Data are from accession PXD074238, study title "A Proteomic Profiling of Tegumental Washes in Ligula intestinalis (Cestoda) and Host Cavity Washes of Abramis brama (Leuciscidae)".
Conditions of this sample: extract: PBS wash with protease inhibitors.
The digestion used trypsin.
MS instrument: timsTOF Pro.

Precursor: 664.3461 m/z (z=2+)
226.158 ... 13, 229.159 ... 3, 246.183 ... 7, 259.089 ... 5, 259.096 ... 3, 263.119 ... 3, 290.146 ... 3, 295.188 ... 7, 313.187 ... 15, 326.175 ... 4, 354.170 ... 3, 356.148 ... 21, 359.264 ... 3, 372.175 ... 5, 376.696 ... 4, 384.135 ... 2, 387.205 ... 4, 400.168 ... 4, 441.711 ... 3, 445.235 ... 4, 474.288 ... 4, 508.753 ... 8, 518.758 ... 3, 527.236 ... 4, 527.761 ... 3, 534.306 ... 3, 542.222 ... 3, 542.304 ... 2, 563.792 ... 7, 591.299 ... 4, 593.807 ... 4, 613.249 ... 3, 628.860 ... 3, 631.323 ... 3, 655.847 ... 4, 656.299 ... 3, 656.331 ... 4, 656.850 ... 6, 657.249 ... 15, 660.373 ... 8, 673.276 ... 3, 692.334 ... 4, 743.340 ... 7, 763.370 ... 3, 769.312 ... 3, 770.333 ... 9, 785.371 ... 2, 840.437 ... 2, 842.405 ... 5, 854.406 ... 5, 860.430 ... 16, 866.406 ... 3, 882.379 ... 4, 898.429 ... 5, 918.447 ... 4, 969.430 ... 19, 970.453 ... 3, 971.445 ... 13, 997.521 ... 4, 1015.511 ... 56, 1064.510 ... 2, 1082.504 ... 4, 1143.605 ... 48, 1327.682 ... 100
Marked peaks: 246.183 is y2, 359.264 is y3, 474.288 is y4, 660.373 is y5, 918.447 is y7, 1015.511 is y8, 1143.605 is y9, 313.187 is b3, 854.406 is b7, 969.430 is b8, 1082.504 is b9, 591.299 is b10++, 563.792 is y9-NH3++, 1064.510 is b9-H2O, 1327.682 is precursor, 356.148 is PEE internal, 542.222 is PEEW internal, 657.249 is PEEWD internal, 770.333 is PEEWDI internal
Candidate: SPKPEEWDIVK
Confidence in the match: 99%
PTMs: none
Formula: C61H94N14O19
Calculated monoisotopic mass: 1326.6820 Da
Error: -3.3 ppm
Share of listed intensity explained: 62%
Cleavages seen: 8 of 10
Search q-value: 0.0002
Precursor neutral mass: 1326.678 Da